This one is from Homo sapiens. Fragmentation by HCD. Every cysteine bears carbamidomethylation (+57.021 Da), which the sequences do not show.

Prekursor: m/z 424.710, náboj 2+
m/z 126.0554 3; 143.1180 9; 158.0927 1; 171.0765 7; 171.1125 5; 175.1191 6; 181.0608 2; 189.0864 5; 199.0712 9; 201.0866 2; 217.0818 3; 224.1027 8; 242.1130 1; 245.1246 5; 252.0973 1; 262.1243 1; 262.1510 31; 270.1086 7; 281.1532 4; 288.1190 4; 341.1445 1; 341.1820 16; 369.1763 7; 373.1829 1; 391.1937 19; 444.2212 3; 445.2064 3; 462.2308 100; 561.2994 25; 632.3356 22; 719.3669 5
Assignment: ESAVAESR - confident
Molecular formula: C33H57N11O15
Monoisotopic mass: 847.4036 Da
Taxon: Homo sapiens
Neutral mass: 847.405 Da
Peak assignments: int(AV-CO) 143.1180 | y1-NH3 158.0927 | int(AV) 171.1125 | y1 175.1191 | a2 189.0864 | b2-H2O 199.0712 | int(AE) 201.0866 | b2 217.0818 | y2-NH3 245.1246 | y2 262.1510 | b3-H2O 270.1086 | y5++ 281.1532 | b3 288.1190 | b4-H2O 369.1763 | y3-H2O 373.1829 | y3 391.1937 | y4-H2O 444.2212 | y4-NH3 445.2064 | y4 462.2308 | y5 561.2994 | y6 632.3356 | y7 719.3669